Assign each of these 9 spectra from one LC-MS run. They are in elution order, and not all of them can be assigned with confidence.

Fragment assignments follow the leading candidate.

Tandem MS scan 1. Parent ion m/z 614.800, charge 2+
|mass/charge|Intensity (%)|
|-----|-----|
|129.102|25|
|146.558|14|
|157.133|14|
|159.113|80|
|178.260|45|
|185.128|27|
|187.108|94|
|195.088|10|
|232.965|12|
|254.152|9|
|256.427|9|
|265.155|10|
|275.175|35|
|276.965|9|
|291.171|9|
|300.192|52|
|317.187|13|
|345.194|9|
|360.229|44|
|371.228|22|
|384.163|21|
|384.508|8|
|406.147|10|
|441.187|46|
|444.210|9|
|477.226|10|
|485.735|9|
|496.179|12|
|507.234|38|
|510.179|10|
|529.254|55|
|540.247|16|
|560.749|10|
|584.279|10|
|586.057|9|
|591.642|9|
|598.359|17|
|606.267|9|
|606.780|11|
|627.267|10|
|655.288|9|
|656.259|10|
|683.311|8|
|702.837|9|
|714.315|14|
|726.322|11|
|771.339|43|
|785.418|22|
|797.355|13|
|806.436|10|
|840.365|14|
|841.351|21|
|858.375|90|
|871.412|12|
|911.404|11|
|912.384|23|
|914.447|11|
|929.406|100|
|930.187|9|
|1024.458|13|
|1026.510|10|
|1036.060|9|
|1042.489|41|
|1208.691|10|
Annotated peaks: no assignments
Ranked matches: no reliable match

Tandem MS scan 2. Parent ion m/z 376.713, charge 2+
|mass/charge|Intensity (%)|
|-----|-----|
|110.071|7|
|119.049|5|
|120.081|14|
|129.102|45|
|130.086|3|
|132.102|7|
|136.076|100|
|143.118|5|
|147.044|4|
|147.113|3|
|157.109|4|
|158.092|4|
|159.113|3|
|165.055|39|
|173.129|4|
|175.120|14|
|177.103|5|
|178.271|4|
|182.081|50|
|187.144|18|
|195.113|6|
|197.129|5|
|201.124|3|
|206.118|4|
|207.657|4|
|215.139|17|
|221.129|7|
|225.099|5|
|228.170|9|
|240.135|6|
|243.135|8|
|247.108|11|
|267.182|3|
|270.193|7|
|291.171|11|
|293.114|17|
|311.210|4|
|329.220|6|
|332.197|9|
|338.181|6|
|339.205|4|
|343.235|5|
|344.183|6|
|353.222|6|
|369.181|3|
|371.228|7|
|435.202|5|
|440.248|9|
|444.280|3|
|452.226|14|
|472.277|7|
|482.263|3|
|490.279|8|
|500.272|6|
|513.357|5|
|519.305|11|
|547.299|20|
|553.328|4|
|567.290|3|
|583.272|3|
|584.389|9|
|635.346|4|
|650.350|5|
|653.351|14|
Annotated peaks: no assignments
Ranked matches: unknown

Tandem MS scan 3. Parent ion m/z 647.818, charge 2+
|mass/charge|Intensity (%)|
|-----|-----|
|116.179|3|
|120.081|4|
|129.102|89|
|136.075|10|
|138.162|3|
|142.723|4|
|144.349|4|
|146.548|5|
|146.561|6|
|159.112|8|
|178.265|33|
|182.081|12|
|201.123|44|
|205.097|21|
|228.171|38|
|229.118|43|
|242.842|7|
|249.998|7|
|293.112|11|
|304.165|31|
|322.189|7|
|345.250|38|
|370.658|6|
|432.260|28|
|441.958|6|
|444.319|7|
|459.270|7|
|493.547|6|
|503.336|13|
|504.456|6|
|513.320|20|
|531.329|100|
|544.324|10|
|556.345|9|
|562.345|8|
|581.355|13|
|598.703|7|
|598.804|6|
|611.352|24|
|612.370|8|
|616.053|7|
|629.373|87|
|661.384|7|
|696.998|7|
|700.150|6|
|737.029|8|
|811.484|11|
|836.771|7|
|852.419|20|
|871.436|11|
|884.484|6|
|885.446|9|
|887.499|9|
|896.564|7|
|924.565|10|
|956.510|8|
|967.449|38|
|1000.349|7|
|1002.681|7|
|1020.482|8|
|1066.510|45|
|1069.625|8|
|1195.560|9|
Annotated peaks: 136.075 is imm. Y, 182.081 is y1, 201.123 is a2, 229.118 is b2, 293.112 is y2-H2O, 852.419 is y7, 967.449 is y8, 1066.510 is y9, 1195.560 is y10
Ranked matches:
1. VEVDSGRQIEY	high, 95%
Molecular formula: C55H87N15O21
Calculated mass: 1293.6201 Da
Protein's organism: Homo sapiens

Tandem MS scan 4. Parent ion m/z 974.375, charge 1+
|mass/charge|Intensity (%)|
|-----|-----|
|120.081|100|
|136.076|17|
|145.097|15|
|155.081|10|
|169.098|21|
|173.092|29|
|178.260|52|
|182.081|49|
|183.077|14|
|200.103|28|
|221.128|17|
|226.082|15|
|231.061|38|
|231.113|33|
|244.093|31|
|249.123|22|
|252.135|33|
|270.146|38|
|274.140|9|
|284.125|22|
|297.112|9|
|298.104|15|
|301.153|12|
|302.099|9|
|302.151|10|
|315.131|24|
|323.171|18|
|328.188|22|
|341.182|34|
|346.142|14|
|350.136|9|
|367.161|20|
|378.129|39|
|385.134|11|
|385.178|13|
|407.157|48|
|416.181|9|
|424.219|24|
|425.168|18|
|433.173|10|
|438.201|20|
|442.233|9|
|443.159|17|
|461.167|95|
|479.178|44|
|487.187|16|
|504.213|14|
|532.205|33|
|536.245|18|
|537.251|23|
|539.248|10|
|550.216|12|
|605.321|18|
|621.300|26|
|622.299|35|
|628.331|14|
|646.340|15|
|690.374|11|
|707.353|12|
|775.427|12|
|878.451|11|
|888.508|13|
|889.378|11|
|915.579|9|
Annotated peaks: 120.081 is imm. F, 136.076 is imm. Y, 182.081 is y1, 231.061 is b2, 297.112 is y2, 301.153 is int(TAQ), 315.131 is int(AQD), 350.136 is a3, 378.129 is b3, 407.157 is y3-H2O, 416.181 is int(TAQD), 425.168 is y3, 461.167 is b4-H2O, 479.178 is b4, 532.205 is b5-H2O, 550.216 is b5
Ranked matches:
1. DDFTAQDY	high, 90%
Molecular formula: C42H55N9O18
Calculated mass: 973.3665 Da
Protein's organism: Homo sapiens

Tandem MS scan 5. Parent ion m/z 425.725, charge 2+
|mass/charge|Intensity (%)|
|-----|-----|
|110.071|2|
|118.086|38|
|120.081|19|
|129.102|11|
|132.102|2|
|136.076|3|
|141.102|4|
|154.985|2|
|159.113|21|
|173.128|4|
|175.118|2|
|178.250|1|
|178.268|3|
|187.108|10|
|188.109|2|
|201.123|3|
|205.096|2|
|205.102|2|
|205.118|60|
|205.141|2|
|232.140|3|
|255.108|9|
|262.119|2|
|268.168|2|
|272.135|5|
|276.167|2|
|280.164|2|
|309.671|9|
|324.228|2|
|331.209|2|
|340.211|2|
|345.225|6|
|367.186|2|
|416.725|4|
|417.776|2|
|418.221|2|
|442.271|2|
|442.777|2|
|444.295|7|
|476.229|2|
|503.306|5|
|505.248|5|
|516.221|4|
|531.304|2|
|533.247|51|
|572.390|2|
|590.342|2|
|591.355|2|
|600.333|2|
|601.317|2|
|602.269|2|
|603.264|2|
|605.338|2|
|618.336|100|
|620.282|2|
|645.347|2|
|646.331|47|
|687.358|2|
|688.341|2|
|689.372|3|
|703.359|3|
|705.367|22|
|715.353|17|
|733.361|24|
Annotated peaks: 118.086 is y1, 120.081 is imm. F, 173.128 is int(IS-CO), 187.108 is y2-H2O, 201.123 is int(IS), 205.096 is int(FG), 205.118 is y2, 255.108 is b2-NH3, 262.119 is int(FGG), 272.135 is b2, 367.186 is b7++, 418.221 is int(RFGG), 476.229 is b4, 505.248 is a5, 516.221 is b5-NH3, 533.247 is b5, 618.336 is a6, 646.331 is b6, 705.367 is a7, 715.353 is b7-H2O, 733.361 is b7
Ranked matches:
1. DRFGGISV	high, 85%
2. another sequence or form	very low, 15%
Molecular formula: C37H59N11O12
Calculated mass: 849.4345 Da
Protein's organism: Homo sapiens

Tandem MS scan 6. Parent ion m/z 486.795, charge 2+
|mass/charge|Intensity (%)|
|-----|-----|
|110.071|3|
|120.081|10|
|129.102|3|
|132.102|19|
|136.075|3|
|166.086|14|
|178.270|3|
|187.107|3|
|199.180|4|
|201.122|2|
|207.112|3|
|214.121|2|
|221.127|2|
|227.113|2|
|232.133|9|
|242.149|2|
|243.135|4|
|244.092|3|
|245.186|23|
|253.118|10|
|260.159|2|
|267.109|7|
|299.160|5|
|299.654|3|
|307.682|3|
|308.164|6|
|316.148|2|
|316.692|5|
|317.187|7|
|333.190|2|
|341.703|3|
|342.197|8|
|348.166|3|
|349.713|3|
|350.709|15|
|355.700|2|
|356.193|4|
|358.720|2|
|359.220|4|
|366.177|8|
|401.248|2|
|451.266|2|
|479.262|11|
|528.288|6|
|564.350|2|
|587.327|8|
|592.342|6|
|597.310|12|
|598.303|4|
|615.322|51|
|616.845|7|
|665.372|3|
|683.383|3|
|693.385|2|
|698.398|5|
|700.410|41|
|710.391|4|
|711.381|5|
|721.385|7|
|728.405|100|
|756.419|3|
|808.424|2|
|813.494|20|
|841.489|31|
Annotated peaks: 132.102 is y1, 201.122 is b2, 245.186 is y2, 299.160 is b6-H2O++, 299.654 is b6-NH3++, 308.164 is b6++, 355.700 is b7-H2O++, 356.193 is b7-NH3++, 528.288 is b5, 587.327 is a6, 597.310 is b6-H2O, 615.322 is b6, 700.410 is a7, 710.391 is b7-H2O, 711.381 is b7-NH3, 728.405 is b7, 813.494 is a8, 841.489 is b8
Ranked matches:
1. TVRGNSLIL	moderate, 65%
2. another sequence or form	very low, 35%

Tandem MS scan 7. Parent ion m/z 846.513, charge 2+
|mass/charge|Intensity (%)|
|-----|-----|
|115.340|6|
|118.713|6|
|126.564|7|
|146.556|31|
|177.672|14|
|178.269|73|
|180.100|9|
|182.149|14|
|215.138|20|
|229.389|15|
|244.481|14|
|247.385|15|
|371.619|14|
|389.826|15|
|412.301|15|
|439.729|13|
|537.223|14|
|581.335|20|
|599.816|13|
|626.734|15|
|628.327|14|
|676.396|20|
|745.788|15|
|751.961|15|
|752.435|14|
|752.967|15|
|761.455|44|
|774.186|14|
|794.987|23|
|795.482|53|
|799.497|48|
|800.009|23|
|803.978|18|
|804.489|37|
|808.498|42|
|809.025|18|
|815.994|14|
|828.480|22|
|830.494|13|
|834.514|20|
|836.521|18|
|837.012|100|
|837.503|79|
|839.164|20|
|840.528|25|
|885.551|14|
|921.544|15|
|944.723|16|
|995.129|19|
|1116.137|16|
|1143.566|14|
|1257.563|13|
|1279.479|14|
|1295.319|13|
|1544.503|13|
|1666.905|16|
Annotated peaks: no assignments
Ranked matches: no confident match

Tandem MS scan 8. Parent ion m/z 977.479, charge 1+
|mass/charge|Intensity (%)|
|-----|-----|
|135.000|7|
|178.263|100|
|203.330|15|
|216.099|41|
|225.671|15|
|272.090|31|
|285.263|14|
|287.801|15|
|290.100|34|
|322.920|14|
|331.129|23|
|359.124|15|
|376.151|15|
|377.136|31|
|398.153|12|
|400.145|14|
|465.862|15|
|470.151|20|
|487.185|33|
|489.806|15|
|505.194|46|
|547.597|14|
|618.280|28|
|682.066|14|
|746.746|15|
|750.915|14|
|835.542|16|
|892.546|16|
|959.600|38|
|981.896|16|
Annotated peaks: 290.100 is b3, 359.124 is b4-H2O, 377.136 is b4, 487.185 is b5-H2O, 505.194 is b5, 618.280 is b6
Ranked matches:
1. SSDSQILDL	high, 85%
2. another sequence or form	very low, 15%
Molecular formula: C40H68N10O18
Calculated mass: 976.4713 Da
Protein's organism: Homo sapiens

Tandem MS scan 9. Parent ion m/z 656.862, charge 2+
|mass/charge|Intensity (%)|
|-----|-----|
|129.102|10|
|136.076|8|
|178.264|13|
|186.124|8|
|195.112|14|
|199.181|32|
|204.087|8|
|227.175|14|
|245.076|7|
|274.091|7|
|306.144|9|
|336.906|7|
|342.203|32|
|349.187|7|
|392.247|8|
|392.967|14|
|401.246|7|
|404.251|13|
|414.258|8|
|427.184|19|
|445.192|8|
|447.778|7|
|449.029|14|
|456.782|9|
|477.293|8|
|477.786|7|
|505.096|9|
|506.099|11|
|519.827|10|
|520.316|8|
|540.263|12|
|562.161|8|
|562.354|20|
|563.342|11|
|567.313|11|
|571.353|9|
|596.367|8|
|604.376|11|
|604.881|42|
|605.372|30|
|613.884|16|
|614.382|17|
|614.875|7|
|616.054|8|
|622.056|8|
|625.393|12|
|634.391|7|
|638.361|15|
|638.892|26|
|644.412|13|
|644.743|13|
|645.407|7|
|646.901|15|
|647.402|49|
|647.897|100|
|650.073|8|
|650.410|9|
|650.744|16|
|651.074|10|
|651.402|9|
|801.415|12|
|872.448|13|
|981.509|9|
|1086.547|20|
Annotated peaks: 136.076 is imm. Y, 199.181 is a2, 227.175 is b2, 342.203 is b3, 404.251 is y4, 567.313 is y5, 801.415 is y7, 872.448 is y8, 1086.547 is y10
Ranked matches:
1. LLDVAYAYGKLS	very high, 99%
Molecular formula: C62H97N13O18
Calculated mass: 1311.7075 Da
Protein's organism: Homo sapiens

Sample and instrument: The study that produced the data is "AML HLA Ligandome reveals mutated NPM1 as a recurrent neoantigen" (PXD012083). Source organism: Homo sapiens. Sample details: clinical group: acute myeloid leukemia; extract: HLA-bound peptides (immunoprecipitation). Keep in mind that nobody digested this sample with a protease before measuring it. Tandem mass spectra were obtained by HCD.